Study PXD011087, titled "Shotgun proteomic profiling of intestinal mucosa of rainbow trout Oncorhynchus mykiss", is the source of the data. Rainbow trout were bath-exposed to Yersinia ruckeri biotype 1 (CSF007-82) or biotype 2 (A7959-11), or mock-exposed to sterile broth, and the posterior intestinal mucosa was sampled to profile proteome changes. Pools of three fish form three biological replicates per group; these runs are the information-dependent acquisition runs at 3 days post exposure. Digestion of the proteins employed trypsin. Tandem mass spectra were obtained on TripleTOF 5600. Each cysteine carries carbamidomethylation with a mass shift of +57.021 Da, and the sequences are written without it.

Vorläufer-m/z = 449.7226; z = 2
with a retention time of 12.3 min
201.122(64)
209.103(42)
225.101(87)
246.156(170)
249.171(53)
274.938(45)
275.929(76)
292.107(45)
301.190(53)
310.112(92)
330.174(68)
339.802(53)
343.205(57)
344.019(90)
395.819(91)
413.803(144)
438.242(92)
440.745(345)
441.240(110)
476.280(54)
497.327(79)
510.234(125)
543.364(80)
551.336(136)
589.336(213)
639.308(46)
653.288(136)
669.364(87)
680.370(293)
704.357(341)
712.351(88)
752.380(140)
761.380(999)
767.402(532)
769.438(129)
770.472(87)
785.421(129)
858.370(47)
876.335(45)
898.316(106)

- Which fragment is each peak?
  761.380 y7 | 704.357 y6 | 589.336 y5 | 246.156 y2 | 653.288 b6 | 310.112 b3 | 292.107 b3-H2O

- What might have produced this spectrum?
    HGDLTEAR	probable

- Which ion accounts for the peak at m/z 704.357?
  The ion y6 accounts for m/z 704.357: the last 6 residues (DLTEAR), charge 1+.

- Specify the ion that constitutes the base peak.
  m/z 761.380 represents y7, namely the last 7 residues (GDLTEAR), charge 1+.